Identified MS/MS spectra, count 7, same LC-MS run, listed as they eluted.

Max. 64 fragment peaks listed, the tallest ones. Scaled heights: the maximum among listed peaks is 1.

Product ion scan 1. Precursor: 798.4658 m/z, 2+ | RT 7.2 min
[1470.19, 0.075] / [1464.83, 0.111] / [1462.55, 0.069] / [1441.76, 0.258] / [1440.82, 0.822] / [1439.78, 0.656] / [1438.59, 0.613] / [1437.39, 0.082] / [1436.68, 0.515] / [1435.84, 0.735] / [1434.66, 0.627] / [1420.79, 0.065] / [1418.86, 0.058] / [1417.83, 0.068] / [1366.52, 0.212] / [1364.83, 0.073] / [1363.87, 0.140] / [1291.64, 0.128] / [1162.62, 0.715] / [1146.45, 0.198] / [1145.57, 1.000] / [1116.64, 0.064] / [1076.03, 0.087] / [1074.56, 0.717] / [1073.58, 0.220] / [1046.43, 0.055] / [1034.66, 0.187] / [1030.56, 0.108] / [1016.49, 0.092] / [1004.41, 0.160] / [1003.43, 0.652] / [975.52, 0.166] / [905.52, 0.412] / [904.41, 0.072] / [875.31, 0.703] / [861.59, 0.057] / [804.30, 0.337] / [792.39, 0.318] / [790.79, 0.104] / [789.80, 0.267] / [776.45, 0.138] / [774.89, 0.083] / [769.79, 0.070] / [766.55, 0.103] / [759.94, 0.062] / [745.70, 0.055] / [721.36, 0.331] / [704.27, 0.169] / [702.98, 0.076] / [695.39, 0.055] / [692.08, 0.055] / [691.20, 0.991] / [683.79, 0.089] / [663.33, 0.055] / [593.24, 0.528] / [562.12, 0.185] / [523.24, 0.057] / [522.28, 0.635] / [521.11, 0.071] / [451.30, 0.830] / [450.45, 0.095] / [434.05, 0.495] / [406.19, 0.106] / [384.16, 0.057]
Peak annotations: 406.19 is a1; 434.05 is b1; 451.30 is y1; 522.28 is y2; 523.24 is y2 isotope; 562.12 is b2; 593.24 is y3; 663.33 is a3; 691.20 is b3; 692.08 is b3 isotope; 704.27 is y4-NH3; 721.36 is y4; 776.45 is a4; 792.39 is y5; 804.30 is b4; 875.31 is b5; 905.52 is y6; 975.52 is a6; 1003.43 is b6; 1004.41 is b6 isotope; 1016.49 is y7-H2O; 1034.66 is y7; 1046.43 is a7; 1074.56 is b7; 1145.57 is b8; 1146.45 is b8 isotope; 1162.62 is y8
Best candidate: (itraq8)-EQEIAQAAK(itraq8), high
Formula: C55[13C]14H118N18[15N]2O22
Organism: Saccharomyces cerevisiae

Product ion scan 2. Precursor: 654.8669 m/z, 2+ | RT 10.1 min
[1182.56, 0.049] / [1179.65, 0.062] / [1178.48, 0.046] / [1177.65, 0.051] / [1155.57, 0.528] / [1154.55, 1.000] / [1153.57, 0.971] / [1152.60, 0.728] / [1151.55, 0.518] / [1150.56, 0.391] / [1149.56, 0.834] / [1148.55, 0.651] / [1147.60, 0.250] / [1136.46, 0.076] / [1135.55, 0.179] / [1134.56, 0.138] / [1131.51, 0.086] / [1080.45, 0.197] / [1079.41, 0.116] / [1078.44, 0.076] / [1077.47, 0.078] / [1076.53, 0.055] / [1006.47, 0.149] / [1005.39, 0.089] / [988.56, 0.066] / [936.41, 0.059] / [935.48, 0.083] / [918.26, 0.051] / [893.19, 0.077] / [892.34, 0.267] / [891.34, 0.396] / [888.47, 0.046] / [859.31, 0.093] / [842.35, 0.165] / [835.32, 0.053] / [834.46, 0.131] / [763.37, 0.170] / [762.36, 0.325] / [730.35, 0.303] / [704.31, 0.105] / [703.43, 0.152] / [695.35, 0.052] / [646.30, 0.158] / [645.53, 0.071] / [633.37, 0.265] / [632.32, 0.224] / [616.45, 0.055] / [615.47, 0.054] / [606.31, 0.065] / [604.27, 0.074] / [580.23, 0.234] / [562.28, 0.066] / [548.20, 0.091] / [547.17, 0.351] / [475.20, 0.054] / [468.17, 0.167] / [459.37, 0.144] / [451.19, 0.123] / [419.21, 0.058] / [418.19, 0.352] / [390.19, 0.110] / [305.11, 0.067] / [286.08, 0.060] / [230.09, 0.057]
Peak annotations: 286.08 is y2-NH3; 390.19 is a1; 418.19 is b1; 419.21 is b1 isotope; 475.20 is y4; 547.17 is b2; 548.20 is b2 isotope; 604.27 is b3; 606.31 is y5; 703.43 is b4; 762.36 is y7; 763.37 is y7 isotope; 834.46 is b5; 835.32 is b5 isotope; 891.34 is y8; 892.34 is y8 isotope; 935.48 is b6; 936.41 is b6 isotope; 988.56 is b7-H2O; 1006.47 is b7; 1134.56 is b8
Best candidate: (itraq8)-IEGVMTAQR, high
Formula: C48[13C]7H97N16[15N]O17S
Organism: Saccharomyces cerevisiae

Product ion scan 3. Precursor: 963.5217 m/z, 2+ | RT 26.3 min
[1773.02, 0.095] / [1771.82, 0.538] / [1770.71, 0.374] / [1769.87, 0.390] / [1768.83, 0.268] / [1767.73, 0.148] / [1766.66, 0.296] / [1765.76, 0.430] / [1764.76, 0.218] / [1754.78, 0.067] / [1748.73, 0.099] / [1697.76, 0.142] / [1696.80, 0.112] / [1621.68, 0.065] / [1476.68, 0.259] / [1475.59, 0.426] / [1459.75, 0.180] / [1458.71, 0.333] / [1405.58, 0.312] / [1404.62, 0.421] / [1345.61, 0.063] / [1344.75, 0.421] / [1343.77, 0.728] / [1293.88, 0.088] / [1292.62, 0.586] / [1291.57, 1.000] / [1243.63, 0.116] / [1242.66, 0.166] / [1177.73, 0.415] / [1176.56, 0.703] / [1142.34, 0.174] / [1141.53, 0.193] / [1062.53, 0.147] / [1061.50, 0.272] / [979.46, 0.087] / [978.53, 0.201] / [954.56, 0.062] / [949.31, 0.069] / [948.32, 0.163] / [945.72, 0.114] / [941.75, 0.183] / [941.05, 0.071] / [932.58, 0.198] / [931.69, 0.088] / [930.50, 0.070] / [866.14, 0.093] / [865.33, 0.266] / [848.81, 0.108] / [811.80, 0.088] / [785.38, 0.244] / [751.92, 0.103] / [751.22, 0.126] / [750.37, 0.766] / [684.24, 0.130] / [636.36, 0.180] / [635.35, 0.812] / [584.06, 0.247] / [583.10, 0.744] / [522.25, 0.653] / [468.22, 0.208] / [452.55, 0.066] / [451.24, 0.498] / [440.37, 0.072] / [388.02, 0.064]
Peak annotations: 440.37 is a1; 451.24 is y1; 468.22 is b1; 522.25 is y2; 583.10 is b2; 584.06 is b2 isotope; 635.35 is y3; 636.36 is y3 isotope; 684.24 is b3; 750.37 is y4; 751.22 is y4 isotope; 785.38 is b4; 865.33 is y5; 866.14 is y5 isotope; 930.50 is b5-H2O; 948.32 is b5; 949.31 is b5 isotope; 954.56 is parent-H2O²⁺; 978.53 is y6; 979.46 is y6 isotope; 1061.50 is b6; 1062.53 is b6 isotope; 1141.53 is y7; 1142.34 is y7 isotope; 1176.56 is b7; 1177.73 is b7 isotope; 1242.66 is y8; 1243.63 is y8 isotope; 1291.57 is b8; 1292.62 is b8 isotope; 1343.77 is y9; 1344.75 is y9 isotope; 1404.62 is b9; 1405.58 is b9 isotope; 1458.71 is y10; 1459.75 is y10 isotope; 1475.59 is b10; 1476.68 is b10 isotope
Best candidate: (itraq8)-YDTTYLDDIAK(itraq8), high
Formula: C73[13C]14H136N18[15N]2O28

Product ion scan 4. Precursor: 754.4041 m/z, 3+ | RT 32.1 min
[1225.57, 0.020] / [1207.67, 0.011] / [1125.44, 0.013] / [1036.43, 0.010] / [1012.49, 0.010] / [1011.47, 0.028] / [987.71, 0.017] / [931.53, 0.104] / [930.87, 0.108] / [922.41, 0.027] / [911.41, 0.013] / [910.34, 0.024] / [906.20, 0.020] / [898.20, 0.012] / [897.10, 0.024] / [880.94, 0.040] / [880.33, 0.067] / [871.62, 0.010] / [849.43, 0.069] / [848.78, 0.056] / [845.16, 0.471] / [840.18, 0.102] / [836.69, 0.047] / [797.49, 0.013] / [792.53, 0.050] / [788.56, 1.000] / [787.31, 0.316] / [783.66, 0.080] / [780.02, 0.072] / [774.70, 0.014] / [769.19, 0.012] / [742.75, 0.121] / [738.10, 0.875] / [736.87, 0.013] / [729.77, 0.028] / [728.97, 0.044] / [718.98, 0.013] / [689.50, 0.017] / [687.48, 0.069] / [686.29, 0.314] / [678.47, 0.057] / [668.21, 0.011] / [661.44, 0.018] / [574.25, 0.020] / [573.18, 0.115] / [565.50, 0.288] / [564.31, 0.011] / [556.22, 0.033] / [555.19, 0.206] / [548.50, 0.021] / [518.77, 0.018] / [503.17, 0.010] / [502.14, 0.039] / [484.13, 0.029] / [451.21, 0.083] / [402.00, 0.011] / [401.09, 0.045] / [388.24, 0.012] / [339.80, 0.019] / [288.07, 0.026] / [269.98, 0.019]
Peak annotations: 288.07 is b3; 401.09 is b4; 402.00 is b4 isotope; 451.21 is y1; 484.13 is b5-H2O; 502.14 is b5; 503.17 is b5 isotope; 555.19 is b6-H2O; 556.22 is b6-H2O isotope; 573.18 is b6; 574.25 is b6 isotope; 678.47 is y3; 686.29 is b7; 687.48 is b7 isotope; 728.97 is y10-H2O²⁺; 738.10 is y10²⁺; 783.66 is b15-H2O²⁺ or b15-NH3²⁺; 787.31 is b8; 788.56 is y11²⁺; 792.53 is b15²⁺; 840.18 is b16-H2O²⁺ or b16-NH3²⁺; 845.16 is y12²⁺; 848.78 is b16²⁺; 880.33 is y13²⁺; 922.41 is y5; 930.87 is y14²⁺; 1225.57 is b12
Best candidate: (ac)-SSAITALTPNQVNDELNK(itraq8), high
Formula: C89[13C]7H161N26[15N]O35
Organism: Saccharomyces cerevisiae

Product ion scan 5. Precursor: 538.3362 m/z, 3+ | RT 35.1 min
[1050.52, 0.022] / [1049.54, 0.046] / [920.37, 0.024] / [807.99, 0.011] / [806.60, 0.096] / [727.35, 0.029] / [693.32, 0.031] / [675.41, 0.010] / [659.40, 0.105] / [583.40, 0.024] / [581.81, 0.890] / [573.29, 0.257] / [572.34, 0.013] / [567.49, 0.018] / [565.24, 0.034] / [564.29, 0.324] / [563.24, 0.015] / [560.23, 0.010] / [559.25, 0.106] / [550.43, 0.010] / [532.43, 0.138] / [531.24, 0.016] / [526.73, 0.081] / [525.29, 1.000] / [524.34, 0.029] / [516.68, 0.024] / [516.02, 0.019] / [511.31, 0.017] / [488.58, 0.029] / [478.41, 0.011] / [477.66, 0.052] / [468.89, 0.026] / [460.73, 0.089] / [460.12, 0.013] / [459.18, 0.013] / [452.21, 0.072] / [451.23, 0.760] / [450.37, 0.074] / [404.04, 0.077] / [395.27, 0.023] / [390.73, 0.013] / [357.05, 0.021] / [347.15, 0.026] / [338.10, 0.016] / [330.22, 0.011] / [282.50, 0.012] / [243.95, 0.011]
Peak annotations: 347.15 is y3²⁺; 451.23 is y1; 452.21 is y1 isotope; 460.73 is b5²⁺; 468.89 is y5-H2O²⁺; 477.66 is y5²⁺; 525.29 is b6²⁺; 532.43 is parent-H2O³⁺; 564.29 is y2; 565.24 is y2 isotope; 573.29 is b7-H2O²⁺ or b7-NH3²⁺; 581.81 is b7²⁺; 659.40 is b3; 693.32 is y3; 806.60 is b4; 920.37 is b5; 1049.54 is b6; 1050.52 is b6 isotope
Best candidate: (itraq8)-LLQFNELK(itraq8), high
Formula: C61[13C]14H125N17[15N]2O19
Organism: Saccharomyces cerevisiae

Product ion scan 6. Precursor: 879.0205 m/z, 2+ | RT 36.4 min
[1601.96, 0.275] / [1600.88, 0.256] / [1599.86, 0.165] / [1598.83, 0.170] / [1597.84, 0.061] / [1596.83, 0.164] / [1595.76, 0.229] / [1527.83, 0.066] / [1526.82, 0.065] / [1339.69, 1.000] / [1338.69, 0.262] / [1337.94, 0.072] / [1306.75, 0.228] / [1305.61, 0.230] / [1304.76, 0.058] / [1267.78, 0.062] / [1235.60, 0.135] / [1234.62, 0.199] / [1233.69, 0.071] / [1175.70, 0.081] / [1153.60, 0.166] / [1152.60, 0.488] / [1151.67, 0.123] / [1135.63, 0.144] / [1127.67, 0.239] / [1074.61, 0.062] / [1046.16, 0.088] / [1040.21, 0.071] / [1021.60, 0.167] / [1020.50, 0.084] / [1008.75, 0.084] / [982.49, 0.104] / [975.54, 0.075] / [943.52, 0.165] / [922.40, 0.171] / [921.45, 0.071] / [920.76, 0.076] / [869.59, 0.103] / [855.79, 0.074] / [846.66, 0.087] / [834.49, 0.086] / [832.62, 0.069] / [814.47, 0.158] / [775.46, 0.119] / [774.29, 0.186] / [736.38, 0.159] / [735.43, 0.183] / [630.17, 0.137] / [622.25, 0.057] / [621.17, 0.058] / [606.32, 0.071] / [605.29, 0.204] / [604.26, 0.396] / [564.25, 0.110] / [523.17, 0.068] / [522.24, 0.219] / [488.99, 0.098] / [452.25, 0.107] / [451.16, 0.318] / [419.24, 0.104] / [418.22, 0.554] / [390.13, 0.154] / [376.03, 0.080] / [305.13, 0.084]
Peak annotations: 390.13 is a1; 418.22 is b1; 419.24 is b1 isotope; 451.16 is y1; 452.25 is y1 isotope; 564.25 is y2 or y7²⁺; 814.47 is y4 or b5; 943.52 is y5 or b6; 1127.67 is y7; 1175.70 is b8-H2O; 1339.69 is y9
Best candidate: (itraq8)-IPDAIESYIK(itraq8), high
Formula: C67[13C]14H133N17[15N]2O23
Organism: Saccharomyces cerevisiae

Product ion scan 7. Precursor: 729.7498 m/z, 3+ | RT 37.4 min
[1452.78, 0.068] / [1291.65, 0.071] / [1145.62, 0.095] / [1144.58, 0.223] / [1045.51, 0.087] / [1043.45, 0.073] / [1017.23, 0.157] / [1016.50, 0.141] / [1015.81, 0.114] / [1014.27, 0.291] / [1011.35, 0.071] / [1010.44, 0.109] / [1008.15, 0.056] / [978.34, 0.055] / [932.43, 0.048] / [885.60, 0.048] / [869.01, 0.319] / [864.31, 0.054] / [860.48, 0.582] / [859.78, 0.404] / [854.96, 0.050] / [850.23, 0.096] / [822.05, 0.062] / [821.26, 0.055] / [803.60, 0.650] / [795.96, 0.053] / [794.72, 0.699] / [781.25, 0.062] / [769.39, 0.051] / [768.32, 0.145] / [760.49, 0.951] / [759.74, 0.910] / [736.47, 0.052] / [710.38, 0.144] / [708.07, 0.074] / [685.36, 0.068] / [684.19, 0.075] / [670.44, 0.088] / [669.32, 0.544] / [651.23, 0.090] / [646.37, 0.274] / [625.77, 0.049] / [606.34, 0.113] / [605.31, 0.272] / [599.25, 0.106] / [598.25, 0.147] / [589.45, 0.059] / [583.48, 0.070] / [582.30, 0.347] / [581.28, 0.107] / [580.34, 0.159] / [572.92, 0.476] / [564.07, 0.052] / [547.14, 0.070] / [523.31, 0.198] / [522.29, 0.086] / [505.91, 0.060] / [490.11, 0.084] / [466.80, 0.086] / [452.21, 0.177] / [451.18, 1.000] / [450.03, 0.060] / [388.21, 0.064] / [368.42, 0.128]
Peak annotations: 451.18 is y1; 452.21 is y1 isotope; 466.80 is b6²⁺; 522.29 is y6²⁺; 523.31 is b7²⁺; 572.92 is b8²⁺; 582.30 is y2; 583.48 is y2 isotope; 646.37 is b9²⁺; 651.23 is y3-H2O; 669.32 is y3; 670.44 is y3 isotope; 710.38 is b10²⁺; 759.74 is b11²⁺; 768.32 is y4; 769.39 is y4 isotope; 794.72 is b12-H2O²⁺; 803.60 is b12²⁺; 859.78 is b13-H2O²⁺; 869.01 is b13²⁺; 932.43 is b6; 1043.45 is y6; 1045.51 is b7; 1144.58 is b8; 1145.62 is b8 isotope; 1291.65 is b9
Best candidate: (itraq8)-VEDGNILVFQVSMK(itraq8), high
Formula: C84[13C]14H163N23[15N]2O28S
Organism: Saccharomyces cerevisiae

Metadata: Biological source: Saccharomyces cerevisiae. Yeast digests labelled with TMTpro following the SL-TMT protocol; analysed on Orbitrap Fusion/Fusion Lumos by real-time search SPS-MS3 or high-resolution MS2. Protein cleavage by trypsin. Which fragmentation method? CID. MS2 resolution: low (0.5 m/z tolerance).